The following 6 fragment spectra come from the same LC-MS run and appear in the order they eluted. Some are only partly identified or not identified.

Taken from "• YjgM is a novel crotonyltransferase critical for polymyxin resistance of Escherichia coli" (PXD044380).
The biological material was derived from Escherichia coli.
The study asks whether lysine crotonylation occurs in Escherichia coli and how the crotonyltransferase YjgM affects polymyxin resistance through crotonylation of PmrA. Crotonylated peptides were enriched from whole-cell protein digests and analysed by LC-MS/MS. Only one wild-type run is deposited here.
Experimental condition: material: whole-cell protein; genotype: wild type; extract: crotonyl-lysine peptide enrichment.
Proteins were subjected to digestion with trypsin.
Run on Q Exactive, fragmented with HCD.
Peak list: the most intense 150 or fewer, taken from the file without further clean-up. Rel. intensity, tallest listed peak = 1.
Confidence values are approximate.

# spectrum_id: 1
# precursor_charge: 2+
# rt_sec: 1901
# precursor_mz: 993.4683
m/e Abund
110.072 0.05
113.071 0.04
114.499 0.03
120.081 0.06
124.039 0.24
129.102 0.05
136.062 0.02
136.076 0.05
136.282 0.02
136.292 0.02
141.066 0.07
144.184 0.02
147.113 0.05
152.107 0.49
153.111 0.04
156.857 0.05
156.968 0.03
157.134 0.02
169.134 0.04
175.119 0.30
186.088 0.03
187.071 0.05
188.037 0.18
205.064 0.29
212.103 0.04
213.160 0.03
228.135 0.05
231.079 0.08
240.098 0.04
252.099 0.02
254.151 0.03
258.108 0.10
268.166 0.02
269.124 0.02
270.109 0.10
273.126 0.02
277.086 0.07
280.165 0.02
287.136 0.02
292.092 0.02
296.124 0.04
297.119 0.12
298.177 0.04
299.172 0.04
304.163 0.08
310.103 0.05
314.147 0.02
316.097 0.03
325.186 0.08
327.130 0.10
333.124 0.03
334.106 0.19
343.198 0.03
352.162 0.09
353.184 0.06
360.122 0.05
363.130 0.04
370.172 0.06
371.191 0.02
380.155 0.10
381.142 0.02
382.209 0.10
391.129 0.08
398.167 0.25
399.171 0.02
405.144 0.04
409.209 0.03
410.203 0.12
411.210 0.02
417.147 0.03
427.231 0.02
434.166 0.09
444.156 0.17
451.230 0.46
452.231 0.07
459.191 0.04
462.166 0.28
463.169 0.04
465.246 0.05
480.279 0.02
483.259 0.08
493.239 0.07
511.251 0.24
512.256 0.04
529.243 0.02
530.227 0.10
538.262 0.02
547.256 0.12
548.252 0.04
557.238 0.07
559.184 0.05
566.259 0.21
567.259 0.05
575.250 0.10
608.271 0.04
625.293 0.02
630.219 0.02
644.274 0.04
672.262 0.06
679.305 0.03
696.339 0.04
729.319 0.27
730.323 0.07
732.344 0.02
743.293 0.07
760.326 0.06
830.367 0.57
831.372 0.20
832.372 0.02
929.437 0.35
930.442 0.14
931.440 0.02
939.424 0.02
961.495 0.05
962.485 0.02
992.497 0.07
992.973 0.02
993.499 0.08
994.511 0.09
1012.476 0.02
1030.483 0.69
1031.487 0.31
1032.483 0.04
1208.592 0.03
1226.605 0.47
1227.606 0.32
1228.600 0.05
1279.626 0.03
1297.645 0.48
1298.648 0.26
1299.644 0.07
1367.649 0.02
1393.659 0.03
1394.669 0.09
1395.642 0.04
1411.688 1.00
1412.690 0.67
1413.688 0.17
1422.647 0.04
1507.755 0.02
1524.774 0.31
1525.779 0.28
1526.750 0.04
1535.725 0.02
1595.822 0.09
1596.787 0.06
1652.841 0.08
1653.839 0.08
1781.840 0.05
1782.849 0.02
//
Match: GM(+15.99)EGAINAK(+68.03)TVTYDFER
Confidence: 99%
Modifications: oxidation on M2 and crotonylation on K9
Calculated mass: 1984.9200 Da
Explained intensity: 75%
Peak identities:
  1411.688 y11
  1030.483 y8
  1412.690 y11 iso1
  830.367 y6
  1297.645 y10
  1226.605 y9
  451.230 y3
  929.437 y7
  1227.606 y9 iso1
  1031.487 y8 iso1
  1524.774 y12
  175.119 y1
  205.064 b2
  1525.779 y12 iso1
  462.166 b5
  729.319 y5
  1298.648 y10 iso1
  398.167 b5-CH4SO
  511.251 b6-CH4SO
  566.259 y4
  831.372 y6 iso1
  334.106 b3
  444.156 b5-H2O
  1413.688 y11 iso2
  930.442 y7 iso1
  547.256 a6
  327.130 b4-CH4SO
  258.108 internal-EGA
  575.250 b6
  270.109 b3-CH4SO
  382.209 internal-NAK(+68.03)
  1394.669 y11-NH3
  1595.822 y13
  994.511 b10-CH4SO iso1
  993.499 b10-CH4SO
  1652.841 y14
  304.163 y2
  391.129 b4
  1653.839 y14 iso1
  483.259 internal-NAK(+68.03)T
  277.086 internal-M(+15.99)E
  452.231 y3 iso1
  1299.644 y10 iso2
  141.066 b2-CH4SO
  730.323 y5 iso1
  557.238 b6-H2O
  672.262 b7-NH3
  120.081 immonium F
  760.326 b8
  1228.600 y9 iso2
  567.259 y4 iso1
  136.076 immonium Y
  187.071 internal-EG
  228.135 internal-IN
  512.256 b6-CH4SO iso1
  405.144 internal-M(+15.99)EGA
  299.172 internal-AIN
  463.169 b5 iso1
  1032.483 y8 iso2
  298.177 internal-K(+68.03)T
  240.098 internal-EGA-H2O
  548.252 y4-H2O
  316.097 b3-H2O
  1208.592 y9-H2O
  186.088 internal-NA
  1279.626 y10-H2O
  939.424 b9-NH3
  280.165 internal-K(+68.03)T-H2O
  399.171 b5-CH4SO iso1
  268.166 internal-AK(+68.03)
  832.372 y6 iso2
  1507.755 y12-NH3
  625.293 b7-CH4SO
  1012.476 y8-H2O
  931.440 y7 iso2
  287.136 y2-NH3
  371.191 internal-EGAI

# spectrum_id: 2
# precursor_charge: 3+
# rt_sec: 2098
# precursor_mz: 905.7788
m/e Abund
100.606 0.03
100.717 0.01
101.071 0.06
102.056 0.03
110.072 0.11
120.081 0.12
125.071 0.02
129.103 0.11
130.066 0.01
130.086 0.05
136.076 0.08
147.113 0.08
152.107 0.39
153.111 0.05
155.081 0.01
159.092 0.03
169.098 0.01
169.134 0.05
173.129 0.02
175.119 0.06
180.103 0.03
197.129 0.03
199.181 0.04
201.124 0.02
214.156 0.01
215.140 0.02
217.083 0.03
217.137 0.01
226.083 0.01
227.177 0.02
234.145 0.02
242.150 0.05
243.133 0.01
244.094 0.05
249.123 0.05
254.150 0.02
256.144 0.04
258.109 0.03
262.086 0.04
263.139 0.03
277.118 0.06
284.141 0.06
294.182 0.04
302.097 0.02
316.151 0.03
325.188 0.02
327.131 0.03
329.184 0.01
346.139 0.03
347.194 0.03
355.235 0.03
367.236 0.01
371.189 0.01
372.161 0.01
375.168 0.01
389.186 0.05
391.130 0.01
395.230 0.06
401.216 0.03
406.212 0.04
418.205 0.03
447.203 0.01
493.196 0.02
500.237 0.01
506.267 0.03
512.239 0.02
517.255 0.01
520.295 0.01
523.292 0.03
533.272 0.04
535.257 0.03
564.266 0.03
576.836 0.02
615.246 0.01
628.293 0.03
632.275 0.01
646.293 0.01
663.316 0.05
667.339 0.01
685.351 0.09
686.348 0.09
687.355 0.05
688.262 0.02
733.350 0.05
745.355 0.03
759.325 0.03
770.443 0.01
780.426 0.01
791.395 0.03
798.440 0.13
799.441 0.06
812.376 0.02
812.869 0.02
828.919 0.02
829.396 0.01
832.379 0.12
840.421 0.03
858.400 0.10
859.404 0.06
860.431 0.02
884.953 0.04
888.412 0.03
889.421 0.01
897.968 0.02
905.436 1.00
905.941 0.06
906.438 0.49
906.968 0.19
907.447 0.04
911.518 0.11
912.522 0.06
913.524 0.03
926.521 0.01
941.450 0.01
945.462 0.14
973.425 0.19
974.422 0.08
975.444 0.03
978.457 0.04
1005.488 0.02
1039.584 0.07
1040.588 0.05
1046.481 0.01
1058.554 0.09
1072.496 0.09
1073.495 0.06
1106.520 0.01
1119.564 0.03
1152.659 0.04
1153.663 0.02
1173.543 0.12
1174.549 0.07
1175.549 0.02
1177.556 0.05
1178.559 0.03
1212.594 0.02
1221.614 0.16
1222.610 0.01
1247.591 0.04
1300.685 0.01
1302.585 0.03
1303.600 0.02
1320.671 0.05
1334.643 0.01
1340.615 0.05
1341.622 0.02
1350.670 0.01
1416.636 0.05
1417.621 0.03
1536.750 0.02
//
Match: K(+68.03)DTSGKLIQLM(+15.99)NETVDGDYQTFK
Confidence: 50%
Next best: KDTSGK(+68.03)LIQLM(+15.99)NETVDGDYQTFK 45%
The site of the modification is ambiguous.
Peak identities for the leading candidate:
  973.425 y8
  798.440 b7
  120.081 immonium F
  1173.543 y10
  911.518 b8
  129.103 y1-H2O
  858.400 y7
  686.348 y5
  685.351 b6
  1072.496 y9
  974.422 y8 iso1
  136.076 immonium Y
  147.113 y1
  1039.584 b9
  1174.549 y10 iso1
  101.071 immonium Q
  395.230 y3
  1073.495 y9 iso1
  912.522 b8 iso1
  859.404 y7 iso1
  799.441 b7 iso1
  1416.636 y12
  169.134 a1
  1040.588 b9 iso1
  130.086 y1-NH3
  687.355 y5 iso1
  389.186 internal-QLM(+15.99)
  1152.659 b10
  294.182 y2
  1302.585 y11
  523.292 y4
  506.267 y4-NH3
  913.524 b8 iso2
  316.151 internal-TVD
  355.235 internal-LIQ
  102.056 immonium E
  1175.549 y10 iso2
  1153.663 b10 iso1
  576.836 b10²⁺
  780.426 b7-H2O
  667.339 b6-H2O
  770.443 a7
  391.130 internal-M(+15.99)NE
  500.237 b4
  375.168 internal-LM(+15.99)N
  520.295 b9²⁺

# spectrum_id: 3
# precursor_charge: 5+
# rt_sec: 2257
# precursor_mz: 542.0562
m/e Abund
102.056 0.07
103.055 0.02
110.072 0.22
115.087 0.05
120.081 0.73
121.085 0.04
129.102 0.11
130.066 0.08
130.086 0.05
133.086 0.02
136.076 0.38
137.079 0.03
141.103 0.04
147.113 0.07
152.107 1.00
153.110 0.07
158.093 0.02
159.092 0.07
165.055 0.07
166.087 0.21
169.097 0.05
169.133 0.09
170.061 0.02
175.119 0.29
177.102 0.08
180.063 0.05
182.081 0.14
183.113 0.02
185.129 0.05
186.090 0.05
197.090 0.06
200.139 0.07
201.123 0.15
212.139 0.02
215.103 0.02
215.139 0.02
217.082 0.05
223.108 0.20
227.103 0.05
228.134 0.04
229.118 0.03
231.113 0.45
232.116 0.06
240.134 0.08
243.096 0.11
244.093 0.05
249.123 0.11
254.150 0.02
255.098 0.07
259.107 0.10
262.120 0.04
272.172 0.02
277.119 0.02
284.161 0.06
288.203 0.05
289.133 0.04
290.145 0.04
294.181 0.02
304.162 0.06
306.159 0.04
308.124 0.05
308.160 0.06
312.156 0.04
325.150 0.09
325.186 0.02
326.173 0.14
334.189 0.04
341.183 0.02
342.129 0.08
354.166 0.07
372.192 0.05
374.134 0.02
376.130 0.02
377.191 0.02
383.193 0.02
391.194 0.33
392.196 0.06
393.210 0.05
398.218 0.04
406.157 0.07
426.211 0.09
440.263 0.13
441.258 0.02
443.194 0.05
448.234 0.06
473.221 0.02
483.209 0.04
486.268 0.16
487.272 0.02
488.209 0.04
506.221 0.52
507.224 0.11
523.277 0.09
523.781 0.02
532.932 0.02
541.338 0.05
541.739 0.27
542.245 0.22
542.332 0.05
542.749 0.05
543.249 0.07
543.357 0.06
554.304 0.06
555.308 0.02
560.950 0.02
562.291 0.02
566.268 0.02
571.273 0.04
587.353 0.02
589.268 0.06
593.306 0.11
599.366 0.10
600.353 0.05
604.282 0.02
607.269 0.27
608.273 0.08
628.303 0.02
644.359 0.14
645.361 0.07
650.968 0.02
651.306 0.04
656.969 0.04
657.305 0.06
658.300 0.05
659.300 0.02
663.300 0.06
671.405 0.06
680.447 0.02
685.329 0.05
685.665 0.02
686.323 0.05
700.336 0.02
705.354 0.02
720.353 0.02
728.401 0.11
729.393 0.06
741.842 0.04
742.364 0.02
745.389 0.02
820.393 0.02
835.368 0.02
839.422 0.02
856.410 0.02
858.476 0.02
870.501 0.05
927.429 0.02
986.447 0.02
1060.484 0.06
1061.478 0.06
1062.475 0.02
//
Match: EFDLK(+68.03)HYMFHTKPEDLTDSER
Confidence: 60%
Next best: EFDLKHYMFHTK(+68.03)PEDLTDSER 30%
The site of the modification is ambiguous.
Peak identities for the leading candidate:
  120.081 immonium F
  506.221 y4
  136.076 immonium Y
  391.194 y3
  175.119 y1
  607.269 y5
  110.072 immonium H
  249.123 a2
  507.224 y4 iso1
  259.107 b2-H2O
  608.273 y5 iso1
  342.129 internal-PED
  102.056 a1
  304.162 y2
  1061.478 y9
  392.196 y3 iso1
  121.085 immonium F iso1
  488.209 y4-H2O
  137.079 immonium Y iso1
  374.134 b3-H2O
  158.093 y1-NH3
  720.353 y6
  820.393 b6-H2O
  277.119 b2
  1062.475 y9 iso1

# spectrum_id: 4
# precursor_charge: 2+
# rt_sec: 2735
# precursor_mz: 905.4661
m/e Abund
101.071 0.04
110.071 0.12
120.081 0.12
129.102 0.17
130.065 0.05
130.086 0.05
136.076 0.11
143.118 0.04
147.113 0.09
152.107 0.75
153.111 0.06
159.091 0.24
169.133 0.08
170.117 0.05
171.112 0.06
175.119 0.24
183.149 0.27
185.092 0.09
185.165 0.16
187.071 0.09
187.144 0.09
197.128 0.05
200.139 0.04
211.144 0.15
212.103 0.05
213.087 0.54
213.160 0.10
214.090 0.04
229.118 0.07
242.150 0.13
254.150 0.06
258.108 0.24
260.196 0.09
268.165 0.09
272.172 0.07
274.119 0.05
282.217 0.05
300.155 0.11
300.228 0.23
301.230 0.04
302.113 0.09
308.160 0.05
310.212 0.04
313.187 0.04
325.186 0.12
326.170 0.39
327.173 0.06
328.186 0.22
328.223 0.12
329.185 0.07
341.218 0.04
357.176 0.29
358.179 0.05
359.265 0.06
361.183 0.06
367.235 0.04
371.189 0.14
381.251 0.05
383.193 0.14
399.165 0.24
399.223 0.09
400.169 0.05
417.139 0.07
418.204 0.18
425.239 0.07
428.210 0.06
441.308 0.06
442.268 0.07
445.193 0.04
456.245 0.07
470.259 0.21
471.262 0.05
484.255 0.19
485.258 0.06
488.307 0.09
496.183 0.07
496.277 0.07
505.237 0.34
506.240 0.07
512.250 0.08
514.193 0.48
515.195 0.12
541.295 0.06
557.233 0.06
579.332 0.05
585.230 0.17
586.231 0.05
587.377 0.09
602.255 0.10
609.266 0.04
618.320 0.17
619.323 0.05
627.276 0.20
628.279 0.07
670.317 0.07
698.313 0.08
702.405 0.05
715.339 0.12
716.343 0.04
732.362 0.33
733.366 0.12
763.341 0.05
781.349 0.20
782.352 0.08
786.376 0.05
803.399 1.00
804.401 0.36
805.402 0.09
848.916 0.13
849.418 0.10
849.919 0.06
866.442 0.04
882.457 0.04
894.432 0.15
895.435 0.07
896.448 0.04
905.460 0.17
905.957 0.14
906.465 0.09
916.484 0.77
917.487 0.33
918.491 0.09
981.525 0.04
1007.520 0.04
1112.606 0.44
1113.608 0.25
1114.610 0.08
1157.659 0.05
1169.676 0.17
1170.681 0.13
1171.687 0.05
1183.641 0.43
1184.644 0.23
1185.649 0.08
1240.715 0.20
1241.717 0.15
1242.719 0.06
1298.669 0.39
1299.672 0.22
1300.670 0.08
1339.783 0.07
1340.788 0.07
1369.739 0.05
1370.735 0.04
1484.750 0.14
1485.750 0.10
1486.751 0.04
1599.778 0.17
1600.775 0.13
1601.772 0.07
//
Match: LPDWDAK(+68.03)IANLSGGER
Confidence: 90%
Modifications: crotonylation on K7
Calculated mass: 1808.9057 Da
Explained intensity: 65%
Peak identities:
  803.399 y8
  916.484 y9
  213.087 internal-PD
  514.193 internal-PDWD
  1112.606 y10
  1183.641 y11
  1298.669 y12
  326.170 b3
  804.401 y8 iso1
  505.237 y5
  917.487 y9 iso1
  732.362 y7
  183.149 a2
  1113.608 y10 iso1
  175.119 y1
  159.091 immonium W
  399.165 internal-PDW
  1184.644 y11 iso1
  1299.672 y12 iso1
  781.349 internal-PDWDAK(+68.03)
  627.276 b5
  484.255 a4
  418.204 y4
  618.320 y6
  1599.778 y14
  585.230 internal-PDWDA
  905.460 precursor²⁺
  894.432 b7
  211.144 b2
  1484.750 y13
  905.957 precursor²⁺ iso1
  383.193 internal-DAK(+68.03)
  848.916 y15²⁺
  1600.775 y14 iso1
  515.195 internal-PDWD iso1
  715.339 y7-NH3
  733.366 y7 iso1
  1485.750 y13 iso1
  849.418 y15²⁺ iso1
  918.491 y9 iso2
  805.402 y8 iso2
  906.465 precursor²⁺ iso2
  302.113 internal-DW
  185.092 internal-PD-CO
  187.071 internal-DA
  268.165 internal-AK(+68.03)
  698.313 b6
  1300.670 y12 iso2
  512.250 b4
  782.352 internal-PDWDAK(+68.03) iso1
  1185.649 y11 iso2
  1114.610 y10 iso2
  506.240 y5 iso1
  628.279 b5 iso1
  670.317 a6
  895.435 b7 iso1
  1601.772 y14 iso2
  496.277 internal-DAK(+68.03)I
  417.139 internal-DWD
  485.258 a4 iso1
  849.919 y15²⁺ iso2
  327.173 b3 iso1
  361.183 y3
  308.160 b3-H2O
  619.323 y6 iso1
  400.169 internal-PDW iso1
  381.251 internal-AK(+68.03)I
  586.231 internal-PDWDA iso1
  786.376 y8-NH3
  274.119 internal-DW-CO
  282.217 internal-K(+68.03)I-CO
  310.212 internal-K(+68.03)I
  214.090 internal-PD iso1
  716.343 y7-NH3 iso1
  866.442 a7
  1486.751 y13 iso2
  1007.520 b8
  609.266 b5-H2O

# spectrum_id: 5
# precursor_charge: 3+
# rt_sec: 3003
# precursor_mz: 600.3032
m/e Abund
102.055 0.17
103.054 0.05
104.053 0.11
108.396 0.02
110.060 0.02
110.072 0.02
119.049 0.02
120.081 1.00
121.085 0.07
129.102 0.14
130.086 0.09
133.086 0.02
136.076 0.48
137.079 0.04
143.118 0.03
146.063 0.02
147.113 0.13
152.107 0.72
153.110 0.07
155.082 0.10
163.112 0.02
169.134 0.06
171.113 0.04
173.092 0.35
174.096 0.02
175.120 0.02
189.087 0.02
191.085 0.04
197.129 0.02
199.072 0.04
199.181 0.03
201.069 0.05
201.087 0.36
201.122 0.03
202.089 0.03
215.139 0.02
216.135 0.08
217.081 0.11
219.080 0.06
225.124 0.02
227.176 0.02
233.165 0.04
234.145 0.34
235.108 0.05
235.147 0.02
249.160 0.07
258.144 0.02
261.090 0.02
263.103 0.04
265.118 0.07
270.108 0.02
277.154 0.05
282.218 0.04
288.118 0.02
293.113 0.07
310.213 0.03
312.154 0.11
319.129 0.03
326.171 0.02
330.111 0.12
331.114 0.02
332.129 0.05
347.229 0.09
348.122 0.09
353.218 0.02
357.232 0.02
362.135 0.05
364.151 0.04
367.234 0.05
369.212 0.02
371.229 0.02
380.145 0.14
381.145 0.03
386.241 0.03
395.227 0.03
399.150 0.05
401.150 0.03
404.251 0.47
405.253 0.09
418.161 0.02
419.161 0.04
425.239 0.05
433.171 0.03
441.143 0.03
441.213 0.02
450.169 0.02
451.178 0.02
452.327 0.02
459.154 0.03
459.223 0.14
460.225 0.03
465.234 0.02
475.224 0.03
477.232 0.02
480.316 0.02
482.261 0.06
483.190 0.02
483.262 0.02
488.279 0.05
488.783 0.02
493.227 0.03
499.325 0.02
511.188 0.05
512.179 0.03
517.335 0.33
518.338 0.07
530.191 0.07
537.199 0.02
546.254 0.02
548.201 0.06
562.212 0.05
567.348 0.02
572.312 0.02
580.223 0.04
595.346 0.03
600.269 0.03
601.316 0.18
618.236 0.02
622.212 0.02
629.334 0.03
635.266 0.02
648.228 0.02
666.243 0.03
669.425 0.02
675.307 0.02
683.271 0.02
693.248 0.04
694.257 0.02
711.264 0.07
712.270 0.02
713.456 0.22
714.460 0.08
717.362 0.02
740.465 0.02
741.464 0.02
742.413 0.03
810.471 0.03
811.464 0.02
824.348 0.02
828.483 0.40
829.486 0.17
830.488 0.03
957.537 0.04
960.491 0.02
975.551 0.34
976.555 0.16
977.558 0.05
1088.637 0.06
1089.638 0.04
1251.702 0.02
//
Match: AEMSEYLFDK(+68.03)LGLSK
Confidence: 99%
Modifications: crotonylation on K10
Calculated mass: 1797.8859 Da
Explained intensity: 77%
Peak identities:
  120.081 immonium F
  136.076 immonium Y
  404.251 y4
  828.483 y7
  201.087 b2
  173.092 a2
  975.551 y8
  234.145 y2
  517.335 y5
  713.456 y6
  102.055 immonium E
  829.486 y7 iso1
  976.555 y8 iso1
  380.145 internal-SEY
  459.223 internal-FDK(+68.03)
  129.102 y1-H2O
  147.113 y1
  330.111 internal-EMS-H2O
  104.053 immonium M
  312.154 internal-DK(+68.03)
  217.081 internal-SE
  347.229 y3
  405.253 y4 iso1
  130.086 y1-NH3
  348.122 internal-EMS
  714.460 y6 iso1
  216.135 y2-H2O
  518.338 y5 iso1
  121.085 immonium F iso1
  249.160 internal-YL-CO
  711.264 b6
  293.113 internal-EY
  265.118 internal-EY-CO
  530.191 b5-H2O
  548.201 b5
  1088.637 y9
  219.080 internal-MS
  482.261 internal-DK(+68.03)LG
  332.129 b3
  235.108 internal-FD-CO
  425.239 internal-DK(+68.03)L
  977.558 y8 iso2
  277.154 internal-YL
  367.234 internal-K(+68.03)LG
  511.188 internal-MSEY
  362.135 internal-SEY-H2O
  488.279 y8²⁺
  201.069 internal-MS-H2O
  263.103 internal-FD
  171.113 internal-LG
  1089.638 y9 iso1
  199.072 internal-SE-H2O
  137.079 immonium Y iso1
  282.218 internal-K(+68.03)L-CO
  191.085 internal-MS-CO
  957.537 y8-H2O
  419.161 b4
  810.471 y7-H2O
  830.488 y7 iso2
  310.213 internal-K(+68.03)L
  460.225 internal-FDK(+68.03) iso1
  493.227 internal-SEYL
  202.089 b2 iso1
  143.118 internal-LG-CO
  401.150 b4-H2O
  386.241 y4-H2O
  381.145 internal-SEY iso1
  201.122 internal-LS
  174.096 a2 iso1
  712.270 b6 iso1
  1251.702 y10
  357.232 y6²⁺
  824.348 b7
  683.271 a6
  572.312 internal-LFDK(+68.03)
  488.783 y8²⁺ iso1
  499.325 y5-H2O
  235.147 y2 iso1
  189.087 internal-SE-CO
  811.464 y7-NH3
  371.229 internal-LGLS
  331.114 internal-EMS-H2O iso1
  480.316 internal-K(+68.03)LGL
  483.262 internal-DK(+68.03)LG iso1
  258.144 internal-GLS
  261.090 internal-EM

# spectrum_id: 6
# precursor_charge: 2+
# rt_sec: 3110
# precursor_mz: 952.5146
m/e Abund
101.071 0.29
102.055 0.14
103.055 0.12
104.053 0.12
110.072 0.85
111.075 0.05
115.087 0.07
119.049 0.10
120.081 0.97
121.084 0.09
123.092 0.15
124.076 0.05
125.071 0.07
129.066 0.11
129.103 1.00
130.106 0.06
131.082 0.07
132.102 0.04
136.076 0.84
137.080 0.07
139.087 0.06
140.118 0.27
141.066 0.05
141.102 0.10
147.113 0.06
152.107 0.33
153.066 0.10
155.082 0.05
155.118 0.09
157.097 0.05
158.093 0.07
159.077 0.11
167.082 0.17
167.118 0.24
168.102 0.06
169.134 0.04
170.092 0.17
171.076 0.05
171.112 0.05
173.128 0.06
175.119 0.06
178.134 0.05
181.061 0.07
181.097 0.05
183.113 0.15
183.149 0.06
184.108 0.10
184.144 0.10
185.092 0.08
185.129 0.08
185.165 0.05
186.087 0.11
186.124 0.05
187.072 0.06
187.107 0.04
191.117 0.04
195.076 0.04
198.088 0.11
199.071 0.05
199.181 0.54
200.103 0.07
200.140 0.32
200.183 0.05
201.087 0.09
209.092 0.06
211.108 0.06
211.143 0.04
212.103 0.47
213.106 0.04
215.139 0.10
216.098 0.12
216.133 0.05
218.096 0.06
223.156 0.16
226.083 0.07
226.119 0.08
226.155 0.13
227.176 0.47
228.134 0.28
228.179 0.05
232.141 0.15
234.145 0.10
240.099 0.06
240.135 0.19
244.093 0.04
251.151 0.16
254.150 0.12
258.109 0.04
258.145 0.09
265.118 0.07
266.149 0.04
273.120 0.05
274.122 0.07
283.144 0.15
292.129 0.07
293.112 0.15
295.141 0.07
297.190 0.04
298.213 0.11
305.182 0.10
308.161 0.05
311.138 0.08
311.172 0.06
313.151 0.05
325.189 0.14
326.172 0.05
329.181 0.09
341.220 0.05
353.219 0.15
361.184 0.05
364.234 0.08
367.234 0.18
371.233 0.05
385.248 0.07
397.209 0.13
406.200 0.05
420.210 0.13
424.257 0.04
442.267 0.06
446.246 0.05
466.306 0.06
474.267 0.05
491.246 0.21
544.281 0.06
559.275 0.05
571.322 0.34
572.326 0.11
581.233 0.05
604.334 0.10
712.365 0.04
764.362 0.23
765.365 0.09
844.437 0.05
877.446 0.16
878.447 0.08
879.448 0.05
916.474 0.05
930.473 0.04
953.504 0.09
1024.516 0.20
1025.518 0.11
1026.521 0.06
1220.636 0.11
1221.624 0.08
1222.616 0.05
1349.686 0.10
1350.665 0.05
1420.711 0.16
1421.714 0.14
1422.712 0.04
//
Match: IIASVAEK(+68.03)FIC(+57.02)IADASK
Confidence: 99%
Modifications: crotonylation on K8 and carbamidomethylation on C11
Calculated mass: 1903.0125 Da
Explained intensity: 36%
Peak identities:
  129.103 y1-H2O
  120.081 immonium F
  199.181 a2
  227.176 b2
  764.362 y7
  491.246 y5
  1024.516 y9
  240.135 internal-ASV-H2O
  367.234 b4-H2O
  877.446 y8
  1420.711 y12
  102.055 immonium E
  1421.714 y12 iso1
  420.210 y4
  397.209 internal-AEK(+68.03)
  298.213 b3
  1025.518 y9 iso1
  1220.636 y10
  234.145 y2
  1349.686 y11
  604.334 y6
  305.182 y3
  329.181 internal-ASVA
  765.365 y7 iso1
  121.084 immonium F iso1
  258.145 internal-ASV
  878.447 y8 iso1
  385.248 b4
  130.106 y1-H2O iso1
  544.281 internal-AEK(+68.03)F
  466.306 b5-H2O
  147.113 y1
  1026.521 y9 iso2
  216.133 y2-H2O
  200.183 a2 iso1
  879.448 y8 iso2
  228.179 b2 iso1
  1422.712 y12 iso2
  258.109 internal-ADA